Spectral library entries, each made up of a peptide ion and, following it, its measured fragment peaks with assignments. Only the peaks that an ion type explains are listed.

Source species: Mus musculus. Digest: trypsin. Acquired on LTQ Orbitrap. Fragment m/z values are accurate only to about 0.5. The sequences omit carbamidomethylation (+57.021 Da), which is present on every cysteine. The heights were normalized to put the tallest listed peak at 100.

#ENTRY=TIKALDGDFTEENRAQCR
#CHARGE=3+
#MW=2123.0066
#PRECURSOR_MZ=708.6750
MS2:
- pic 637.7 intensité 100 y16(3+)
- pic 856.2 intensité 42 y14(2+)
- pic 955.9 intensité 39 y16(2+)
- pic 891.5 intensité 38 y15(2+)
- pic 741.9 intensité 26 y12(2+)
- pic 799.6 intensité 23 y13(2+)
- pic 655.9 intensité 13 y10(2+)
- pic 699.2 intensité 11 b7
- pic 642.5 intensité 6 b6
- pic 414.4 intensité 5 b4
- pic 582.4 intensité 3 y9(2+)
- pic 814.4 intensité 2 b8
- pic 643.5 intensité 2 b6 13C
//
Match probability: 99%